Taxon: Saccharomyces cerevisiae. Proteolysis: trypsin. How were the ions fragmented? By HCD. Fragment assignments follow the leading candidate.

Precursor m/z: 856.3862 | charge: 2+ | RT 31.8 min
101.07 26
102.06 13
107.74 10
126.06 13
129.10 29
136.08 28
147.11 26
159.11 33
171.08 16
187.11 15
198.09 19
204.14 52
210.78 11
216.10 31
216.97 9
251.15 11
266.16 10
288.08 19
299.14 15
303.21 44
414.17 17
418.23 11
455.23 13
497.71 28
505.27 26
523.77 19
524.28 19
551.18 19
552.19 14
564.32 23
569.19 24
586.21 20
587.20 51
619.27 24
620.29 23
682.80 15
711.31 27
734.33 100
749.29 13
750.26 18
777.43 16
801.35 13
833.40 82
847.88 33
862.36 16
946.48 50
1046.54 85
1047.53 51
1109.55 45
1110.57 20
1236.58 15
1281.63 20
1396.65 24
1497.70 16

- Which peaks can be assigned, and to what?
  147.11 → y1
204.14 → y2
303.21 → y3
418.23 → y4
505.27 → y5
620.29 → y6
734.33 → y7
833.40 → y8
1109.55 → y10
216.10 → b2
129.10 → y1-H2O
187.11 → y2-NH3
198.09 → b2-H2O
299.14 → b3-H2O
414.17 → b4-NH3
586.21 → b6-NH3
862.36 → b8-NH3
101.07 → a1
847.88 → precursor-NH3++
136.08 → Imm-Y

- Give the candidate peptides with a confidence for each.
    QSTNGDYLVNDSDVGK: 0.90

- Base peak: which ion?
  m/z 734.33 represents y7, namely the last 7 residues (NDSDVGK), charge 1+.

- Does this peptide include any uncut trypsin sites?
  No missed cleavages.

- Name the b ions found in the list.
  b2.